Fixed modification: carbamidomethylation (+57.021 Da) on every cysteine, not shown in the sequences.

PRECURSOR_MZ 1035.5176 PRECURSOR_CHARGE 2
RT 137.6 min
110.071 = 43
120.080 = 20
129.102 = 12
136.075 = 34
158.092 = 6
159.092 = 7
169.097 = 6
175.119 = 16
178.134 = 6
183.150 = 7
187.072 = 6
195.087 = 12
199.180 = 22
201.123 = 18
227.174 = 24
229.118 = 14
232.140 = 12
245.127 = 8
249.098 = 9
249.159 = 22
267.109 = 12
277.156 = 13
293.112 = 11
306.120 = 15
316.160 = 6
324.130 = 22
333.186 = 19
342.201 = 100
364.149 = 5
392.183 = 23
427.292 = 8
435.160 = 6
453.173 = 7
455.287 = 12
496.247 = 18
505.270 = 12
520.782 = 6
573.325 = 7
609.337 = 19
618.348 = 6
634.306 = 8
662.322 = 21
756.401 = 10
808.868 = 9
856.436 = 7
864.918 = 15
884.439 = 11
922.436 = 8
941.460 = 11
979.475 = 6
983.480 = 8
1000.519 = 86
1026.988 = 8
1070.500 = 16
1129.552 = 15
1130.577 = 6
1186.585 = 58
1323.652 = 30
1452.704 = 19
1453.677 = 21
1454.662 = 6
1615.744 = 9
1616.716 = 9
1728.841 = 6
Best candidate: ILDLYEHGEPFFLYTGR
Chance of being right: 99%
Mods: none
Elemental formula: C99H140N22O27
Precursor error: -2.5 ppm
Share of listed intensity explained: 86%
From protein: Tryptophan--tRNA ligase, cytoplasmic (DASC09_013110, A0AAV5QH38)
Measured neutral mass: 2069.021 Da
Assigned peaks: immonium H at 110.071; immonium F at 120.080; immonium Y at 136.075; y1-NH3 at 158.092; y1 at 175.119; int(GE) at 187.072; int(HG) at 195.087; a2 at 199.180; int(LD-CO) at 201.123; b2 at 227.174; int(LD) at 229.118; y2 at 232.140; int(PF) at 245.127; int(EH-H2O) at 249.098; int(LY-CO) at 249.159; int(EH) at 267.109; int(LY) at 277.156; int(YE) at 293.112; int(EHG-H2O) at 306.120; y3-NH3 at 316.160; int(EHG) at 324.130; y3 at 333.186; b3 at 342.201; int(DLY) at 392.183; a4 at 427.292; int(EHGE) at 453.173; b4 at 455.287; y4 at 496.247; y5 at 609.337; b5 at 618.348; y11 2+ at 662.322; y6 at 756.401; y14 2+ at 864.918; b7 at 884.439; y15 2+ at 922.436; b8 at 941.460; y8-NH3 at 983.480; y8 at 1000.519; parent-NH3 2+ at 1026.988; b9 at 1070.500; y9 at 1129.552; y10 at 1186.585; y11 at 1323.652; y12 at 1452.704; y13 at 1615.744; y14 at 1728.841

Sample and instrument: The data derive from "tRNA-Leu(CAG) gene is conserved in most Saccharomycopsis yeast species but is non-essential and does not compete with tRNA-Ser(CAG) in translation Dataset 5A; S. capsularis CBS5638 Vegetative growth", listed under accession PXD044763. Sample organism: Saccharomycopsis capsularis. Experimental condition: strain: CBS5638; material: cells; time: 3 days (vegetative growth); medium: YPD agar. Proteolysis was carried out with trypsin. Instrument and fragmentation method: Q Exactive, HCD.